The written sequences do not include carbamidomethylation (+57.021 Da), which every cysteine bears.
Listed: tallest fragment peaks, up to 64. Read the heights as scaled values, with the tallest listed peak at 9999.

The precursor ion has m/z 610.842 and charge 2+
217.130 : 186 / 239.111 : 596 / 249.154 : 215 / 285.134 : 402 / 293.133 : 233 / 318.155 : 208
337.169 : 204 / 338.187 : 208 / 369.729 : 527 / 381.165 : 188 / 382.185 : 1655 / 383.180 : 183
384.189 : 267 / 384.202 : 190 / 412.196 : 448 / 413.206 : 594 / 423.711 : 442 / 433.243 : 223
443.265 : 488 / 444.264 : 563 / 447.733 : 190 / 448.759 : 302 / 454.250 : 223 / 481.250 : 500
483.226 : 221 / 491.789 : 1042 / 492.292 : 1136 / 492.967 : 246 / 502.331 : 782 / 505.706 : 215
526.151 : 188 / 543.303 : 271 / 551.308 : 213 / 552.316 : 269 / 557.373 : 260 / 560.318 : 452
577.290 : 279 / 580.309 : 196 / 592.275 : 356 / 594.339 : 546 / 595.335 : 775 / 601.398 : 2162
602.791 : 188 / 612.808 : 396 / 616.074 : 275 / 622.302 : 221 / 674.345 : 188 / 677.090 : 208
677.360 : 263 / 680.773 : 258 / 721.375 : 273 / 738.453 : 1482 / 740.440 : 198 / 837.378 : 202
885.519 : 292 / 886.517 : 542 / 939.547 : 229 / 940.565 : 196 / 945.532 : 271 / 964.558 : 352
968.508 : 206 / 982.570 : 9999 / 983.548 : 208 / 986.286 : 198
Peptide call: THPFHVITLR, probability 0.99
Elemental formula: C57H89N17O13
Calculated monoisotopic mass: 1219.6826 Da
Bonds covered: 6 of 9
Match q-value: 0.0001
Neutral mass: 1219.669 Da
Peptide ends: one end was not made by the enzyme
Interpreted peaks:
m/z 502.33: y4
m/z 601.40: y5
m/z 738.45: y6
m/z 369.73: y6^2+
m/z 885.52: y7
m/z 443.27: y7^2+
m/z 982.57: y8
m/z 491.79: y8^2+
m/z 560.32: y9^2+
m/z 239.11: b2
m/z 483.23: b4
m/z 964.56: y8-H2O
m/z 551.31: y9-H2O^2+
m/z 318.16: b3-H2O
m/z 382.19: internal-HPF
m/z 384.20: internal-FHV
m/z 481.25: internal-PFHV
m/z 492.29: y8^2+ M+1

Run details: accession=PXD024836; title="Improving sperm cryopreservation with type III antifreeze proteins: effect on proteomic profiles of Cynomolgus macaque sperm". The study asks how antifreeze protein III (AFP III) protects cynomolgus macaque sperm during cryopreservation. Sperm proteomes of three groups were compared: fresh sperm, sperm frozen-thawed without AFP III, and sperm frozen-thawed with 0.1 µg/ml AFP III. The sample: organism: Macaca fascicularis; material: sperm. Cleaved with trypsin. Instrument = timsTOF Pro.